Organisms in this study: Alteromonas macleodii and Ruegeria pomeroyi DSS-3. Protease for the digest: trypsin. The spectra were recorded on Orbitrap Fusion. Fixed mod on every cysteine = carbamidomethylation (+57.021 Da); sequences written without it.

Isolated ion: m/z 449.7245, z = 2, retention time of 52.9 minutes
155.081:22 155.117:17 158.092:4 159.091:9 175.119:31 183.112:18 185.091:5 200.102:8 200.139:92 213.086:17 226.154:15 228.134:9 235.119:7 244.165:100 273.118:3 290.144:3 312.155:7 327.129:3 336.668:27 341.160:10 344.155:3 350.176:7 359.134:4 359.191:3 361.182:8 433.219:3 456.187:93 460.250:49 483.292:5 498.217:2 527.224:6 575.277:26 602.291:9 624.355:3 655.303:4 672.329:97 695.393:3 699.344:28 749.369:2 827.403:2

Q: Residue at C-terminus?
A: Lysine, K.

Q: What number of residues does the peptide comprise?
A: 9 residues long.

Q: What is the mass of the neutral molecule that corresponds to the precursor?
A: A neutral mass of 897.434 Da follows from (m/z − 1.00728) × 2.

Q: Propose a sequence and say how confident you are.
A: AGAPGWDPK
Chance of being right: 99%
Runners-up: -

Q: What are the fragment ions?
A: 244.165 -> y_2, 456.187 -> internal-PGWD, 699.344 -> y_6, 226.154 -> y_2-H2O, 341.160 -> internal-PGW, 159.091 -> imm. W, 602.291 -> y_5, 200.102 -> b_3, 350.176 -> y_6²⁺, 359.134 -> internal-GWD, 359.191 -> y_3, 827.403 -> y_8

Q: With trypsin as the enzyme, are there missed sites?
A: Missed sites: 0.

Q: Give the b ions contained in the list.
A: b3.

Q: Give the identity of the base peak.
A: For m/z 244.165, the assignment is y_2: the last 2 residues (PK), charge 1+.